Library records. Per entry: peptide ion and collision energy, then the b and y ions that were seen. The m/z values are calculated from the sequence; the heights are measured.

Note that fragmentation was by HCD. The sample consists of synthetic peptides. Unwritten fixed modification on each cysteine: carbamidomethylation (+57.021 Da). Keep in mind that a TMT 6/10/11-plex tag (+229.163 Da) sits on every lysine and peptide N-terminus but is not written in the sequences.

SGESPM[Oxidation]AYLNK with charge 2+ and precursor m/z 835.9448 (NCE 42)
317.202 -- 45 = b1
374.224 -- 41 = b2
376.276 -- 65 = y1
490.319 -- 58 = y2
503.266 -- 100 = b3
590.298 -- 57 = b4
603.403 -- 30 = y3
687.351 -- 5 = b5
766.466 -- 21 = y4
834.386 -- 2 = b6
837.503 -- 14 = y5
905.424 -- 2 = b7

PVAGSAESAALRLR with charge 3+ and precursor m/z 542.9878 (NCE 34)
175.119 -- 53 = y1
222.656 -- 4 = y3++
288.203 -- 13 = y2
314.716 -- 6 = y5++
350.235 -- 8 = y6++
393.751 -- 100 = y7++
426.291 -- 15 = b2
444.304 -- 5 = y3
458.272 -- 8 = y8++
493.791 -- 4 = y9++
497.328 -- 15 = b3
554.350 -- 19 = b4
557.388 -- 7 = y4
565.817 -- 8 = y11++
601.336 -- 21 = y12++
628.425 -- 9 = y5
641.382 -- 37 = b5
650.870 -- 12 = y13++
670.380 -- 41 = b12++
712.419 -- 32 = b6
726.922 -- 31 = b13++
786.494 -- 9 = y7
841.462 -- 29 = b7

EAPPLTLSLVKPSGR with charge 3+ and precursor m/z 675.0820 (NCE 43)
175.119 -- 10 = y1
232.140 -- 3 = y2
319.172 -- 2 = y3
359.213 -- 56 = b1
387.245 -- 4 = y5++
416.225 -- 36 = y4
430.250 -- 100 = b2
436.779 -- 4 = y6++
493.321 -- 3 = y7++
527.303 -- 21 = b3
536.837 -- 6 = y8++
593.379 -- 4 = y9++
643.903 -- 5 = y10++
700.445 -- 1 = y11++
737.440 -- 15 = b5
748.972 -- 10 = y12++
773.483 -- 9 = y5
797.498 -- 15 = y13++
804.510 -- 3 = b11++
833.017 -- 3 = y14++
838.487 -- 9 = b6
872.552 -- 10 = y6
925.064 -- 1 = b14++
951.571 -- 1 = b7
985.636 -- 6 = y7
1038.603 -- 2 = b8
1072.668 -- 13 = y8
1185.752 -- 7 = y9
1250.756 -- 1 = b10
1286.799 -- 6 = y10
1399.883 -- 2 = y11
1496.936 -- 5 = y12

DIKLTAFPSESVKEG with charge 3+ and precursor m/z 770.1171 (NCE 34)
345.197 -- 39 = b1
408.273 -- 16 = b3++
458.281 -- 8 = b2
464.815 -- 17 = b4++
515.339 -- 67 = b5++
531.287 -- 12 = y8++
550.858 -- 100 = b6++
562.340 -- 35 = y3
604.822 -- 3 = y9++
624.392 -- 79 = b7++
661.408 -- 14 = y4
672.918 -- 4 = b8++
716.434 -- 8 = b9++
748.440 -- 24 = y5
780.956 -- 6 = b10++
824.472 -- 9 = b11++
877.483 -- 10 = y6
926.035 -- 4 = y13++
928.623 -- 3 = b4
964.515 -- 18 = y7
982.577 -- 6 = y14++
1029.671 -- 6 = b5
1061.568 -- 65 = y8
1100.708 -- 11 = b6
1208.636 -- 9 = y9
1247.776 -- 10 = b7
1279.673 -- 5 = y10
1380.721 -- 6 = y11

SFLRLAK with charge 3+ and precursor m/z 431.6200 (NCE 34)
224.160 -- 3 = y2++
280.702 -- 5 = y3++
317.202 -- 15 = b1
358.753 -- 4 = y4++
367.232 -- 56 = b4++
376.276 -- 64 = y1
415.295 -- 4 = y5++
423.774 -- 5 = b5++
447.313 -- 100 = y2
459.292 -- 9 = b6++
464.271 -- 76 = b2
488.829 -- 11 = y6++
560.397 -- 62 = y3
577.355 -- 29 = b3

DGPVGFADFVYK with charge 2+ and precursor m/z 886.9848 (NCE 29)
345.197 -- 82 = b1
376.276 -- 51 = y1
402.219 -- 25 = b2
499.271 -- 6 = b3
539.339 -- 54 = y2
598.340 -- 46 = b4
638.407 -- 18 = y3
655.361 -- 21 = b5
686.379 -- 5 = y10++
714.890 -- 5 = y11++
785.476 -- 100 = y4
802.430 -- 29 = b6
873.467 -- 18 = b7
900.503 -- 24 = y5
971.540 -- 31 = y6
988.494 -- 97 = b8
1118.608 -- 11 = y7
1135.562 -- 21 = b9
1175.630 -- 39 = y8
1234.631 -- 30 = b10
1274.698 -- 6 = y9
1371.751 -- 12 = y10
1397.694 -- 21 = b11
1428.772 -- 50 = y11

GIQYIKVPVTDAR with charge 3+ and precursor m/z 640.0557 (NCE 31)
175.119 -- 5 = y1
246.156 -- 74 = y2
287.192 -- 1 = b1
400.276 -- 3 = b2
528.334 -- 3 = b3
557.843 -- 2 = y8++
581.373 -- 11 = b6++
614.385 -- 1 = y9++
630.908 -- 23 = b7++
658.352 -- 7 = y6
691.398 -- 3 = b4
728.968 -- 4 = b9++
757.420 -- 2 = y7
759.946 -- 2 = y11++
779.492 -- 2 = b10++
804.482 -- 2 = b5
837.006 -- 100 = b11++
872.524 -- 4 = b12++
1518.884 -- 1 = y11

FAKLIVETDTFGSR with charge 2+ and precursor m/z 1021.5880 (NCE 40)
175.119 -- 25 = y1
262.151 -- 3 = y2
319.172 -- 7 = y3
377.239 -- 24 = b1
448.276 -- 14 = b2
466.241 -- 12 = y4
567.289 -- 100 = y5
630.410 -- 12 = b7++
680.934 -- 4 = b8++
682.315 -- 6 = y6
738.447 -- 25 = b9++
783.363 -- 18 = y7
788.971 -- 5 = b10++
805.534 -- 42 = b3
833.472 -- 4 = y13++
862.505 -- 1 = b11++
891.016 -- 2 = b12++
912.406 -- 7 = y8
918.618 -- 27 = b4
934.532 -- 2 = b13++
1011.474 -- 11 = y9
1031.702 -- 19 = b5
1124.558 -- 12 = y10
1130.770 -- 9 = b6
1237.642 -- 12 = y11
1259.813 -- 5 = b7
1360.860 -- 2 = b8
1475.887 -- 8 = b9
1594.900 -- 3 = y12
1665.937 -- 4 = y13

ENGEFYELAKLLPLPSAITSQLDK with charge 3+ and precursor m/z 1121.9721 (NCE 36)
359.213 -- 5 = b1
376.276 -- 34 = y1
491.303 -- 8 = y2
604.387 -- 4 = y3
644.869 -- 8 = y10++
659.320 -- 8 = b4
732.445 -- 3 = y4
749.938 -- 3 = y12++
819.477 -- 9 = y5
820.440 -- 59 = b10++
876.982 -- 81 = b11++
920.525 -- 16 = y6
933.524 -- 100 = b12++
969.452 -- 4 = b6
982.051 -- 7 = b13++
1033.609 -- 4 = y7
1038.593 -- 20 = b14++
1098.494 -- 7 = b7
1104.646 -- 4 = y8
1191.678 -- 4 = y9
1211.578 -- 3 = b8
1282.615 -- 8 = b9
1288.731 -- 37 = y10
1498.868 -- 39 = y12
1611.952 -- 6 = y13
1639.873 -- 4 = b10
1866.041 -- 4 = b12

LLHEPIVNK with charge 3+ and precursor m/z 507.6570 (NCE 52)
297.202 -- 6 = b3++
343.254 -- 100 = b1
361.724 -- 3 = b4++
376.276 -- 13 = y1
410.250 -- 3 = b5++
456.338 -- 66 = b2
490.319 -- 16 = y2
589.387 -- 9 = y3
593.397 -- 5 = b3
702.471 -- 1 = y4
722.440 -- 1 = b4

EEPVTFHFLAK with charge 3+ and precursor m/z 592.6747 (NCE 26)
359.213 -- 2 = b1
376.276 -- 25 = y1
422.766 -- 38 = y5++
447.313 -- 70 = y2
488.255 -- 11 = b2
496.300 -- 7 = y6++
535.279 -- 100 = b7++
546.824 -- 4 = y7++
560.397 -- 96 = y3
585.308 -- 2 = b3
608.814 -- 72 = b8++
644.884 -- 6 = y9++
665.356 -- 32 = b9++
684.377 -- 11 = b4
700.874 -- 12 = b10++
707.465 -- 88 = y4
785.424 -- 24 = b5
844.524 -- 10 = y5
932.493 -- 57 = b6
991.593 -- 1 = y6
1069.552 -- 2 = b7

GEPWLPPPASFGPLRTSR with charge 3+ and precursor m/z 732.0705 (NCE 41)
175.119 -- 15 = y1
262.151 -- 2 = y2
287.192 -- 18 = b1
363.199 -- 9 = y3
365.222 -- 2 = y6++
393.733 -- 2 = y7++
416.234 -- 82 = b2
467.267 -- 2 = y8++
510.783 -- 2 = y9++
513.287 -- 39 = b3
594.828 -- 18 = y11++
643.354 -- 48 = y12++
691.881 -- 39 = y13++
699.366 -- 100 = b4
729.437 -- 2 = y6
748.423 -- 2 = y14++
786.458 -- 5 = y7
812.450 -- 43 = b5
889.989 -- 4 = y16++
916.506 -- 3 = b15++
933.526 -- 2 = y8
1020.559 -- 6 = y9
1091.596 -- 2 = y10
1188.648 -- 8 = y11
1285.701 -- 6 = y12
1382.754 -- 6 = y13